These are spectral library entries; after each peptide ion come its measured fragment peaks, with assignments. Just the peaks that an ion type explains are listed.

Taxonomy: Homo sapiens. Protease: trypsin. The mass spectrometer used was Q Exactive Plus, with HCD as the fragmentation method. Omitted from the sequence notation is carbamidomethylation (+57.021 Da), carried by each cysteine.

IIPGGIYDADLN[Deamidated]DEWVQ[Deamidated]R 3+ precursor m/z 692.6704
159.090(50%) "W immonium"
175.118(80%) "y1"
199.180(90%) "a2"
212.102(39%) "internal PGG"
227.174(31%) "b2"
228.132(17%) "internal GGI"
304.160(39%) "y2"
325.185(44%) "internal IPGG"
403.229(40%) "y3"
488.248(29%) "internal PGGIY"
589.306(61%) "y4"
603.272(45%) "internal PGGIYD"
718.348(38%) "y5"
833.375(63%) "y6"
948.399(100%) "y7"
1061.480(30%) "y8"
1176.514(19%) "y9"
1247.555(17%) "y10"
1525.643(16%) "y12"
Posterior probability: 0.99